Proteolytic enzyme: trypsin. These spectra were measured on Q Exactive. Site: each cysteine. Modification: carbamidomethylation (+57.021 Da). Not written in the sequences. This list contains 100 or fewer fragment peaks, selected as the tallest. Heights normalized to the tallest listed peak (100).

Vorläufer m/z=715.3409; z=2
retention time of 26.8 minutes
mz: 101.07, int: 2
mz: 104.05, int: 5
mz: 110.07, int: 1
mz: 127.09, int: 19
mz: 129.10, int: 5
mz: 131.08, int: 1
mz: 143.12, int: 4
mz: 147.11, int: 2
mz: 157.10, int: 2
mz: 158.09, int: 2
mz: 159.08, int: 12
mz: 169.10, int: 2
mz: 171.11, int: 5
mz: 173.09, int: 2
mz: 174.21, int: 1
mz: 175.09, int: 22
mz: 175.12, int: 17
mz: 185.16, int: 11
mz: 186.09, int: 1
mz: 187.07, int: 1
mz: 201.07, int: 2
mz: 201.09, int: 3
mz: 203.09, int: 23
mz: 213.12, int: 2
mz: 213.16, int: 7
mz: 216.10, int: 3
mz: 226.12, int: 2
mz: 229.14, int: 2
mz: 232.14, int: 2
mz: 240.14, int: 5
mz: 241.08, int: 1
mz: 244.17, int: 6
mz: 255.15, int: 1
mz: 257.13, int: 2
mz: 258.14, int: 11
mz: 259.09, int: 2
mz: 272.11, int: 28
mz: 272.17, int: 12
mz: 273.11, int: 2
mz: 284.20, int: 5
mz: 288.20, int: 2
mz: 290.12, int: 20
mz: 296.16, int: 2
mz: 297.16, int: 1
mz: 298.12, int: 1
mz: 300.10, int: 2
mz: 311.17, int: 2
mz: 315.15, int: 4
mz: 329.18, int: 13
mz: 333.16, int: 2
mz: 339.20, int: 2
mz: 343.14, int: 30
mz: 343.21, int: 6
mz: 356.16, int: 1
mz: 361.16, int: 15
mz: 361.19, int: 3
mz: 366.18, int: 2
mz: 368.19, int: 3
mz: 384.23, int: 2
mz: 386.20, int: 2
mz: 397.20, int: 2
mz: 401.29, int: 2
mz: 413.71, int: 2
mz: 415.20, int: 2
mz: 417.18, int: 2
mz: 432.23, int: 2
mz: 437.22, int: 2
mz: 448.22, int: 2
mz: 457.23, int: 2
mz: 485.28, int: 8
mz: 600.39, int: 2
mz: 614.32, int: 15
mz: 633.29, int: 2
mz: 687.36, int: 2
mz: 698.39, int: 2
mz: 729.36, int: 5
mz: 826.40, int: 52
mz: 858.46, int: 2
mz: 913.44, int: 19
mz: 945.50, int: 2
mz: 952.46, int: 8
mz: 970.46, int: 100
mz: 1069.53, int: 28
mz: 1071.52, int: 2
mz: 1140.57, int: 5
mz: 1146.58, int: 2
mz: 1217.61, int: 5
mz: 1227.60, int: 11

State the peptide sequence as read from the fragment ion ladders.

The precursor has m/z 715.3409 and charge 2+, which gives a neutral mass of 1428.667 Da.

y series, reading in from the C-terminus, initial value water plus a proton (19.018):
y1 175.12: +156.10 = R
y2 272.17: +97.05 = P
y3 343.21: +71.04 = A
y5 485.28: +142.07 = maybe A + A
y6 614.32: +129.04 = E
y7 729.36: +115.04 = D
y8 826.40: +97.04 = P
y9 913.44: +87.04 = S
y10 970.46: +57.02 = G
y11 1069.53: +99.07 = V
y12 1140.57: +71.04 = A
y13 1227.60: +87.03 = S
MH+ exceeds the last y ion by 202.07, corresponding to a mass that would fit A + M, or D + S

b series, reading in from the N-terminus, initial value a proton (1.007):
b2 203.09: +202.08 = a mass that would fit A + M, or T + T
b3 290.12: +87.03 = S
b4 361.16: +71.04 = A

Partial sequence: [gap 202.08]SAVGSPDE[gap 142.07]APR.

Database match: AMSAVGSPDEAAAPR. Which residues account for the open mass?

AM accounts for the 202.08 gap (calc. 202.078).
AA accounts for the 142.07 gap (calc. 142.074).
The peptide's calculated mass is 1428.667 Da.

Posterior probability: 0.99
Interpreted peaks: immonium M at 104.05 | internal VG-CO at 129.10 | internal SA-CO at 131.08 | internal AV-CO at 143.12 | internal VG at 157.10 | y1-NH3 at 158.09 | internal SA at 159.08 | internal AP at 169.10 | internal AV at 171.11 | internal EA-CO at 173.09 | a2 at 175.09 | y1 at 175.12 | internal EA at 201.09 | b2 at 203.09 | internal AAP at 240.14 | y2-NH3 at 255.15 | internal SAV at 258.14 | b3-H2O at 272.11 | y2 at 272.17 | b3 at 290.12 | internal AAAP at 311.17 | a4 at 333.16 | b4-H2O at 343.14 | y3 at 343.21 | b4 at 361.16 | y8(2+) at 413.71 | y9-H2O(2+) at 448.22 | y5 at 485.28 | y6 at 614.32 | y7 at 729.36 | y8 at 826.40 | y9 at 913.44 | y10-H2O at 952.46 | y10 at 970.46 | y11 at 1069.53 | y12 at 1140.57 | y13 at 1227.60